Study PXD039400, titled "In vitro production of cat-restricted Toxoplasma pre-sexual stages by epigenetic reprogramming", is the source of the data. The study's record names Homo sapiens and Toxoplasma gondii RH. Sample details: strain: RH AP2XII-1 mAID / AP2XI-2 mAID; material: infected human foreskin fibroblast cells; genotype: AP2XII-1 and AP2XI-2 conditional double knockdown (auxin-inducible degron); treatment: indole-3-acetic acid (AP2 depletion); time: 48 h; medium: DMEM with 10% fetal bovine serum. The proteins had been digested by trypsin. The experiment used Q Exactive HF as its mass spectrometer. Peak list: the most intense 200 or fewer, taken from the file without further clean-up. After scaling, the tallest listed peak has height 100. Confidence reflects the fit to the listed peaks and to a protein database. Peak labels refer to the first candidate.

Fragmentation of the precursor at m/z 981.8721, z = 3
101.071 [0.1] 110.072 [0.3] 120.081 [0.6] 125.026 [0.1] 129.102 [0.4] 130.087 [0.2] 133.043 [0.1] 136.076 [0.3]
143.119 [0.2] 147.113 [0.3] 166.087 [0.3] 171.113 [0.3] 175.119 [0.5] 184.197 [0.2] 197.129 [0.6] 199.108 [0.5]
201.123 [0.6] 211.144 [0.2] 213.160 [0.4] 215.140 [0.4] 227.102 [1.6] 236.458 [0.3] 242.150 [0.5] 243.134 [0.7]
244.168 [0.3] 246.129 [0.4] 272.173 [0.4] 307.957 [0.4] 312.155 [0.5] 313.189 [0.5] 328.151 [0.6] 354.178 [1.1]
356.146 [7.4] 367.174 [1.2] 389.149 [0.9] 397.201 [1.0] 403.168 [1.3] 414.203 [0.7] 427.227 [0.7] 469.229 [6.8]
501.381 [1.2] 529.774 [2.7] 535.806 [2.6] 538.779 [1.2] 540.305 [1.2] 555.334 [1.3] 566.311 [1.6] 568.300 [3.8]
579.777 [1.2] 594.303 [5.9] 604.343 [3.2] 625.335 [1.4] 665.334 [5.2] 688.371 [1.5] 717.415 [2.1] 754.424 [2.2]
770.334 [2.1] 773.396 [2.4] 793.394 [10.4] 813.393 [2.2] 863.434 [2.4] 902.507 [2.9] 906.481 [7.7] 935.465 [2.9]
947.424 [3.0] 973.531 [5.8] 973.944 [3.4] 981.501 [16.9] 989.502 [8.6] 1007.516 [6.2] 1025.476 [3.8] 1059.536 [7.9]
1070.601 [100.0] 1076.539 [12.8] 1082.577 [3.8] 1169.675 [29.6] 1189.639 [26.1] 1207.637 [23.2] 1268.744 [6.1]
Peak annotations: 1070.601 y10, 1169.675 y11, 1189.639 b13-H2O, 1207.637 b13, 1076.539 b12-H2O, 793.394 b9, 989.502 b11-H2O, 906.481 b10, 356.146 int. PEE, 469.229 int. LPEE, 1007.516 b11, 1268.744 y12, 594.303 b7, 973.531 y9, 665.334 b8, 568.300 int. PEELV, 604.343 y5, 902.507 y8, 535.806 y10^2, 717.415 y6, 227.102 int. PE, 367.174 b4, 538.779 b12-H2O^2, 354.178 int. PAGQ, 397.201 b9^2, 243.134 int. EL, 197.129 int. VP, 201.123 int. SL, 199.108 int. PE-CO, 242.150 int. QL, 313.189 int. AQL, 215.140 int. LT, 129.102 y1-H2O, 213.160 int. LV, 147.113 y1, 171.113 int. VA, 110.072 imm H, 143.119 int. VA-CO, 211.144 int. LP, 130.087 y1-NH3, 101.071 a2
Likeliest peptide: AGHTAGVAQLTSLPEELVVPAGQLGTWLK
Estimated confidence: very strong
PTMs: none | Formula: C133H215N35O40 | Calculated mass: 2942.5866 Da | Intensity explained: 80% | Cleavages seen: 15 of 28 | Protein: CDK5 regulatory subunit-associated (BN1205_094710, V4ZIH3) | Residues: 380-408 | Taxon: Toxoplasma gondii | Measured neutral mass: 2942.594 Da | Residues whose order the peaks leave open: A1-T4, A5-V7, S12-L13, P14-L17, G22-Q23, G25-L28